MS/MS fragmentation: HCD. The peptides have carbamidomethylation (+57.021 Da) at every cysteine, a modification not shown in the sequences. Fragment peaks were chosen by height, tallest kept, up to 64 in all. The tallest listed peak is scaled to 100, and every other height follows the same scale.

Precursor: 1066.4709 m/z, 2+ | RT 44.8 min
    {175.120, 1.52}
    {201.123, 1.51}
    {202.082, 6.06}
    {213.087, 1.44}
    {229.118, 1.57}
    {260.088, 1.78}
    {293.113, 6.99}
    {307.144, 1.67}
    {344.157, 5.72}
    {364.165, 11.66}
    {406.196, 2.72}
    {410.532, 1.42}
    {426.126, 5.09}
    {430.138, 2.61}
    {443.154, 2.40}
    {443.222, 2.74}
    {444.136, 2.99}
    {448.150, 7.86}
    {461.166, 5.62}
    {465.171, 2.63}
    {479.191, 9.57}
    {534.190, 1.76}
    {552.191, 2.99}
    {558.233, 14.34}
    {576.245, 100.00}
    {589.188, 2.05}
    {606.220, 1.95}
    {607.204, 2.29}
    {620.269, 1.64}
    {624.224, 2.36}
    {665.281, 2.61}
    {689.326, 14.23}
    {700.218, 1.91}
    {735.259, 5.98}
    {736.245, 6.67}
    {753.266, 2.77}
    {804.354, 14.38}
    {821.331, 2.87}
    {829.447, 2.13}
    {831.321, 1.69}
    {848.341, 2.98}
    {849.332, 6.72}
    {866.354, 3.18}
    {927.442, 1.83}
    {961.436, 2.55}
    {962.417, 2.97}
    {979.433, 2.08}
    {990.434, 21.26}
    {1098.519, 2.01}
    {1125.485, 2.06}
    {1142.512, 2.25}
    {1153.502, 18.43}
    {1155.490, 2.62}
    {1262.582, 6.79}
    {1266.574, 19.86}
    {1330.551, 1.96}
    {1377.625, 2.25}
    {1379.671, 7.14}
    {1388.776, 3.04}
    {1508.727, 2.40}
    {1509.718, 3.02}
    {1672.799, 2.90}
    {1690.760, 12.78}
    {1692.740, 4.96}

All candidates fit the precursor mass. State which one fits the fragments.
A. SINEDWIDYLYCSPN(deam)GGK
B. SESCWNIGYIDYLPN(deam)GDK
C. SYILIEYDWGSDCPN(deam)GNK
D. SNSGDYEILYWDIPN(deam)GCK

D - SNSGDYEILYWDIPN(deam)GCK.

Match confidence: confident
Peak labels: DI-CO internal at 201.123, b2 at 202.082, PN(deam) internal at 213.087, DI internal at 229.118, SGD internal at 260.088, YE internal at 293.113, y2 at 307.144, y3 at 364.165, YEI internal at 406.196, PN(deam)GC internal at 430.138, b5-H2O at 443.154, b5-NH3 at 444.136, b5 at 461.166, y4 at 479.191, y5 at 576.245, b6-H2O at 606.220, b6-NH3 at 607.204, b6 at 624.224, y6 at 689.326, b7-H2O at 735.259, b7-NH3 at 736.245, b7 at 753.266, y7 at 804.354, b8-H2O at 848.341, b8-NH3 at 849.332, b8 at 866.354, b9-H2O at 961.436, b9-NH3 at 962.417, b9 at 979.433, y8 at 990.434, b10-NH3 at 1125.485, b10 at 1142.512, y9 at 1153.502, y10 at 1266.574, y11 at 1379.671, y12 at 1508.727, y12+i at 1509.718